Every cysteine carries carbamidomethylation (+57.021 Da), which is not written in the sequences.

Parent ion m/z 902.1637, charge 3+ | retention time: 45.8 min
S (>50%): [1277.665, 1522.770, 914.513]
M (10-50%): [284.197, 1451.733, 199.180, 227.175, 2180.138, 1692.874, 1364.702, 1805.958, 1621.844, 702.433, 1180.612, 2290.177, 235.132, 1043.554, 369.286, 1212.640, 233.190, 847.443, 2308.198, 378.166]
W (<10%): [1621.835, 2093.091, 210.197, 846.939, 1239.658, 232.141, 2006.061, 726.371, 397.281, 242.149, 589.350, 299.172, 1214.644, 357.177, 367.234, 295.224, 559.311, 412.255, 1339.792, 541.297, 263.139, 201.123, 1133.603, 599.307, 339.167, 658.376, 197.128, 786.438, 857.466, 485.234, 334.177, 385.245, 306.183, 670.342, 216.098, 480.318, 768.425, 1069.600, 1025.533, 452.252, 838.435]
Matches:
1) LLGLQSSSLLAVASSPHEPDILMLGR: 0.99
Mods: none
Formula: C119H202N32O37S
Calculated monoisotopic mass: 2703.4629 Da
Precursor mass error: +2.3 ppm
Explained intensity: 80%
Bond coverage: 20 of 25
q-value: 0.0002
Protein: Prolyl endopeptidase (LOC112289886, A0A2K1JRJ6)
Location: 440-465
Neutral mass: 2703.469 Da
Residues whose order the peaks leave open: P19-D20, L22-L24, G25-R26
Fragment matches: y11 at 1277.665, y14 at 1522.770, y8 at 914.513, b3 at 284.197, y13 at 1451.733, a2 at 199.180, b2 at 227.175, y21 at 2180.138, y16 at 1692.874, y12 at 1364.702, y17 at 1805.958, y6 at 702.433, y10 at 1180.612, y22-18 at 2290.177, y9 at 1043.554, a4 at 369.286, y16(2+) 13C at 847.443, y22 at 2308.198, y15 at 1621.835, y20 at 2093.091, y16(2+) at 846.939, y24(2+) at 1239.658, y2 at 232.141, y19 at 2006.061, y13(2+) at 726.371, b4 at 397.281, internal-LQ at 242.149, y5 at 589.350, internal-GLQ at 299.172, internal-LGLQ at 412.255, internal-SL at 201.123, b8 at 786.438, internal-SLLA at 385.245, internal-QS at 216.098, b8-18 at 768.425, y16-17(2+) at 838.435

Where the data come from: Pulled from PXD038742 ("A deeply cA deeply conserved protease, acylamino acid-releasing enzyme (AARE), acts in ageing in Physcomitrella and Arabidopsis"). The study examines the role of acylamino acid-releasing enzymes (AARE), proteases acting on oxidized proteins, in plant ageing in the moss Physcomitrella and in Arabidopsis. Proteomics here covers immunoprecipitations of Citrine-tagged PpAARE isoforms from Physcomitrella protonema to identify the tagged protein and its interaction partners, including other AARE isoforms. Experimental condition: organism: Physcomitrella patens. Peptides were produced with trypsin as the protease. Acquired on Q Exactive.